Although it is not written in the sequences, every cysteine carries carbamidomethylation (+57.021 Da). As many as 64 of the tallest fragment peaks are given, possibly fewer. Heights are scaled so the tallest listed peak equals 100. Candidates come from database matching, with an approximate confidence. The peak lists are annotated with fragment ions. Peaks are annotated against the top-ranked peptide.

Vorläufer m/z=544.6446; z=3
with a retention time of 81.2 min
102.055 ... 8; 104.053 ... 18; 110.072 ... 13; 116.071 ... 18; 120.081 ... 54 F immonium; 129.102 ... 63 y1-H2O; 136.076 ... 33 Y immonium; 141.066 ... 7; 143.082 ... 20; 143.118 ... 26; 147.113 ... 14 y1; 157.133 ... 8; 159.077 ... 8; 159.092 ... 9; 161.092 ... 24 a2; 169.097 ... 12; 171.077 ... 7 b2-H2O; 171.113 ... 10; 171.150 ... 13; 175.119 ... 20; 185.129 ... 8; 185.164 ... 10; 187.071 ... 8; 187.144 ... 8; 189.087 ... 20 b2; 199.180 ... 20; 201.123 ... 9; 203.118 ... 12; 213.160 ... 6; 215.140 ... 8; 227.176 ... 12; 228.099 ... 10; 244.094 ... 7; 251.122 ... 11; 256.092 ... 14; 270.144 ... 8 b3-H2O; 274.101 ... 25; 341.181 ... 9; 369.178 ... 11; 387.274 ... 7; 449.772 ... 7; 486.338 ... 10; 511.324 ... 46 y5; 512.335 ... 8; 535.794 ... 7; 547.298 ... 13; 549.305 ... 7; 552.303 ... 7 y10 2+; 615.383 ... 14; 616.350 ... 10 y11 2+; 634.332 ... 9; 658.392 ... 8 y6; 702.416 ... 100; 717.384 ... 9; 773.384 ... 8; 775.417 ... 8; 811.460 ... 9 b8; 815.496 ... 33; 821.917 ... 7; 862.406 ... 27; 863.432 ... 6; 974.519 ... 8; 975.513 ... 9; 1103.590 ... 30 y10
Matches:
- STVIKPANYFPGPLK (prob. 0.99)
Molecular formula: C78H122N18O20; Monoisotopic mass: 1630.9083 Da; Precursor error: +2.3 ppm; Measured neutral mass: 1630.912 Da; Residues whose order the peaks leave open: S1-T2, V3-I4, P6-N8, P11-L14
Looks chimeric with: DGTISEVLVR (2+), giving y1 175.119, b3 274.101, y3 387.274, y4 486.338, y5 615.383, y6 702.416, y7 815.496

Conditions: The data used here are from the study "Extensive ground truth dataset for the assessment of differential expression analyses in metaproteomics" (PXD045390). The protease here was trypsin. MS instrument: Orbitrap Exploris 480 | fragmentation: HCD.